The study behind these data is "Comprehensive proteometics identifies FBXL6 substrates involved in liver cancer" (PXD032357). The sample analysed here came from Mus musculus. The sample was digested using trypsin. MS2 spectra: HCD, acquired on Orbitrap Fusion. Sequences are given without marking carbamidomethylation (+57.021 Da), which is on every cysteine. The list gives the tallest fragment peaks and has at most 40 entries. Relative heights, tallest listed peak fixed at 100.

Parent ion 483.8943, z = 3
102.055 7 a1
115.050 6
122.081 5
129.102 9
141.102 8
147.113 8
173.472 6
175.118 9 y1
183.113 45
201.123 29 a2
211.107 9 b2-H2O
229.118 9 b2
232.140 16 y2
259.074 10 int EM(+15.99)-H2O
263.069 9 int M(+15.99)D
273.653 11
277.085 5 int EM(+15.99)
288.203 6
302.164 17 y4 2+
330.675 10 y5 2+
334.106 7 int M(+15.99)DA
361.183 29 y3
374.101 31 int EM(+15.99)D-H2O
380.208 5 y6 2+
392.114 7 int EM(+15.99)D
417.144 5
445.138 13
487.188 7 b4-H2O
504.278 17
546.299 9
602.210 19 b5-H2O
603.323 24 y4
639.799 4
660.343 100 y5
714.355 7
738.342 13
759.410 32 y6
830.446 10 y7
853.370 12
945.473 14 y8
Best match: EVEM(+15.99)DAVGK(+114.04)EGR
Confidence in the match: 99%
Mods: oxidation on M4 and a diglycine remnant of ubiquitin on K9 | Chemical formula: C57H96N18O24S | Precursor mass error: +3.1 ppm | Backbone bonds with an ion: 9 of 11 | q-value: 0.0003 | Taxon: Mus musculus